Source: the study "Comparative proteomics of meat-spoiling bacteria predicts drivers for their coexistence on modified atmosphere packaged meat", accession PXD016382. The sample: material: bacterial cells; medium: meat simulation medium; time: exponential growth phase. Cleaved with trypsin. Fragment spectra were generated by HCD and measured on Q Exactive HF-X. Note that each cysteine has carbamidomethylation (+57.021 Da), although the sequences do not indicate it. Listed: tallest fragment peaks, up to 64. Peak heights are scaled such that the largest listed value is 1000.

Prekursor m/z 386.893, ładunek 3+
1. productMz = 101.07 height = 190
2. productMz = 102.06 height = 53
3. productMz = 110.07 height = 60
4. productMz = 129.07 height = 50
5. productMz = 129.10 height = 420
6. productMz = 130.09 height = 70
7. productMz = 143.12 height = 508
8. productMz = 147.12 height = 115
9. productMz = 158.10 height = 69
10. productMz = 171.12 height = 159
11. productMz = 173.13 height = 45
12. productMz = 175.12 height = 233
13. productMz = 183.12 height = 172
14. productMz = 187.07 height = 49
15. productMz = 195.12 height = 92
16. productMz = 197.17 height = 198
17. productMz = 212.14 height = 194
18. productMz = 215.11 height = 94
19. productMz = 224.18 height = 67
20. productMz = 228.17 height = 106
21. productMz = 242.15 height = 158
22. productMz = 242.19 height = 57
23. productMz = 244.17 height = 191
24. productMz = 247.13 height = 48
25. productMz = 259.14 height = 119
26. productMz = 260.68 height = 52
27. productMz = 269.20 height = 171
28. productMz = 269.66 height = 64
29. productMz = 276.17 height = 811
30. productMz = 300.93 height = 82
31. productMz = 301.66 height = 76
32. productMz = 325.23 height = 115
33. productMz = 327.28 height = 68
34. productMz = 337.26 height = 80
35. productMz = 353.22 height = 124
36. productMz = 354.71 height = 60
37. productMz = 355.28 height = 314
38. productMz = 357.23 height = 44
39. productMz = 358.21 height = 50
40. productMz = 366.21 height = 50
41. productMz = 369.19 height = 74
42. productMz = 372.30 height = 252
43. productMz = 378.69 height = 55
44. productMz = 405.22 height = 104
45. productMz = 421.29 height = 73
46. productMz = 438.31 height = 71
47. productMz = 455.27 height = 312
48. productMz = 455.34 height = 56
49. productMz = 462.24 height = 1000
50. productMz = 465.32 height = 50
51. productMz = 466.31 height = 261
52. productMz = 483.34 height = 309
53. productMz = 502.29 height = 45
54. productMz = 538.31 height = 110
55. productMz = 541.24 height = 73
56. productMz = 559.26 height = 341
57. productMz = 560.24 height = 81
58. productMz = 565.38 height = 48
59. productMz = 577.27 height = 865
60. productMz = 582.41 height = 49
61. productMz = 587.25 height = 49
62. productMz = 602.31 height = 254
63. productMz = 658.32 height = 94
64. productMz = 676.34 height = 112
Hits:
#1 KIIQVDGETR: 99%
PTMs: none | Monoisotopic mass: 1157.6404 Da | Bonds covered: 8 of 9 | Protein's organism: Carnobacterium divergens | Precursor neutral mass: 1157.657 Da | Residues the ladder does not order: K1-I2
Assignments:
imm Q 101.07
imm E 102.06
y1-17 158.10
y1 175.12
GE internal 187.07
VD internal 215.11
b2-18 224.18
b2 242.19
y2-17 259.14
y2 276.17
a3 327.28
b3-18 337.26
b3 355.28
y3 405.22
a4 455.34
y4 462.24
b4-18 465.32
b4-17 466.31
b4 483.34
y5-18 559.26
y5-17 560.24
b5-17 565.38
y5 577.27
b5 582.41
y6-18 658.32
y6 676.34